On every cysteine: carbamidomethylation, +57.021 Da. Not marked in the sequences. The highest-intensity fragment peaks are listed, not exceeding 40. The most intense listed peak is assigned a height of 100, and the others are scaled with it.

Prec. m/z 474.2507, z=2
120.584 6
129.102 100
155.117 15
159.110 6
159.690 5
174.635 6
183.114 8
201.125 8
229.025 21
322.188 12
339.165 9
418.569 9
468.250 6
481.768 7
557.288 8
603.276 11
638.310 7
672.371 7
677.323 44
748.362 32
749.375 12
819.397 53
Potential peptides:
#1 KAAPEEFR | near certain, 99%
Modifications: none; Chemical formula: C42H66N12O13; Calculated monoisotopic mass: 946.4872 Da; Precursor mass error: -0.4 ppm; Intensity explained: 40%; Cleavages seen: 4 of 7; Protein match: Immunoglobulin-binding protein 1 (IGBP1, P78318); Species: Homo sapiens; Stretches of unproven order: P4-E6, F7-R8
Assigned peaks: {"322.188": "y2", "677.323": "y5", "339.165": "y5^2+", "748.362": "y6", "819.397": "y7", "183.114": "b2-NH3"}

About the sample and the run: Material from Homo sapiens was analysed. The protease used was Lys-N. Mass spectrometer: Orbitrap Eclipse. Fragmentation method: HCD.